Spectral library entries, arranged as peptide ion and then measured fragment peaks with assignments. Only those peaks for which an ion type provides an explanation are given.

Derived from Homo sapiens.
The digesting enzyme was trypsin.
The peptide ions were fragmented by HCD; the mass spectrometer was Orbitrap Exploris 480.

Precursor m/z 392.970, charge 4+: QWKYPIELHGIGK
129.102 / 100.0 [y1-H2O]
130.086 / 18.6 [y1-NH3]
136.076 / 67.1 [immonium Y]
147.113 / 20.0 [y1]
159.092 / 7.9 [immonium W]
186.123 / 8.1 [y2-H2O]
204.135 / 21.4 [y2]
256.152 / 13.9 [y5++]
294.651 / 6.5 [b4-H2O++]
297.135 / 10.8 [b2-H2O]
308.169 / 7.1 [int LHG]
321.857 / 6.3 [y9+++]
322.192 / 7.4 [y9+++ iso1]
368.208 / 13.7 [y7-H2O++]
374.239 / 24.5 [y4]
380.191 / 6.8 [int ELH]
425.227 / 8.7 [b3-H2O]
433.759 / 15.6 [y8++]
437.215 / 7.7 [int ELHG]
482.291 / 17.2 [y9++]
511.296 / 19.5 [y5]
589.275 / 26.8 [b4-NH3]
624.380 / 12.3 [y6]
686.320 / 9.2 [b5-NH3]
735.418 / 8.7 [y7-H2O]
753.417 / 20.5 [y7]
866.513 / 13.5 [y8]
Certainty: firm, 99%